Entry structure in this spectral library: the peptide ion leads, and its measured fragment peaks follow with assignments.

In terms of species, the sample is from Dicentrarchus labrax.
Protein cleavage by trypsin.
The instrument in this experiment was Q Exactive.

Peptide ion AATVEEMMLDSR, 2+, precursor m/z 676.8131
101.071	4	?
102.055	6	imm E
104.053	14	imm M
115.087	20	a2
120.081	8	?
129.102	14	?
130.086	6	?
136.076	22	?
143.082	27	b2
147.113	10	?
155.082	5	internal-AT-H2O
155.118	11	?
159.113	3	?
173.092	8	internal-AT
173.129	48	internal-TV-CO
175.119	10	y1
183.113	9	internal-TV-H2O
187.144	9	?
198.124	4	?
199.108	15	?
200.103	4	?
201.087	4	?
201.123	24	internal-TV
226.119	60	b3-H2O
226.155	4	?
227.103	8	?
229.118	12	internal-VE
244.129	37	b3
249.160	9	?
254.150	7	?
259.092	7	internal-EE
260.197	3	?
262.151	100	y2
297.192	27	?
312.156	4	internal-TVE-H2O
315.203	6	a4
325.187	22	b4-H2O
330.165	7	internal-TVE
334.176	6	?
337.150	4	?
343.198	4	b4
355.161	7	?
358.161	4	internal-VEE
360.154	4	y3-NH3
372.122	5	internal-EEM-H2O
377.178	19	y3
390.133	4	internal-EEM
454.230	6	b5-H2O
489.761	6	?
490.262	22	y4
512.231	3	?
621.302	36	y5
636.263	4	?
638.303	4	?
752.344	50	y6
752.416	8	?
851.387	5	?
863.375	6	?
881.385	52	y7
978.515	7	?
992.417	11	y8-H2O
1010.428	82	y8
1109.496	20	y9
1210.546	7	y10
Conf.: firm, 99%